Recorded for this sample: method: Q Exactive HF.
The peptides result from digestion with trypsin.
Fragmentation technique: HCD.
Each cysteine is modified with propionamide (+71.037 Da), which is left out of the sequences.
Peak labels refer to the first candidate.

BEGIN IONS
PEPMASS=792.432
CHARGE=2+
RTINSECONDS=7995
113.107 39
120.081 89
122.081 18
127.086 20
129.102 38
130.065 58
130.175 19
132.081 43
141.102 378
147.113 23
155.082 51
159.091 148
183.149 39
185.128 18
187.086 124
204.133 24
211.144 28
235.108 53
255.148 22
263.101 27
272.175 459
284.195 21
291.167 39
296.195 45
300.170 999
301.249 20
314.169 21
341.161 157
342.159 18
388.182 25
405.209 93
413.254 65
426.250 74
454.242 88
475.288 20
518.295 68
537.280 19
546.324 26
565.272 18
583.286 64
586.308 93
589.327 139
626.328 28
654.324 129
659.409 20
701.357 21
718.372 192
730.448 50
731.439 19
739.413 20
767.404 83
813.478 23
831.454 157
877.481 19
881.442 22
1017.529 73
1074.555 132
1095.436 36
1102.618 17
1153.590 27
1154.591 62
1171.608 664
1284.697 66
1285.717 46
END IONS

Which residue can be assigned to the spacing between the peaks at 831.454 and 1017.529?
Measured gap 186.075 versus residue mass 186.079: a match to tryptophan (W).

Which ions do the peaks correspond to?
y1 (147.113); y2 (204.133); y3 (291.167); y4 (405.209); y5 (518.295); y6 (589.327); y7 (718.372); y8 (831.454); y9 (1017.529); y10 (1074.555); y11 (1171.608); y11^2+ (586.308); y12 (1284.697); b2 (300.170); b3 (413.254); y1-H2O (129.102); y4-NH3 (388.182); y11-H2O (1153.590); y11-NH3 (1154.591); a2 (272.175); PG-CO internal (127.086); PG internal (155.082); LP-CO internal (183.149); AI internal (185.128); LP internal (211.144); IEA internal (314.169); PGW internal (341.161); WLPG internal (454.242); PGWIE internal (583.286); PGWIEA internal (654.324); imm(W) (159.091)

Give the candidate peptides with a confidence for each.
* IWLPGWIEAINSGK: confident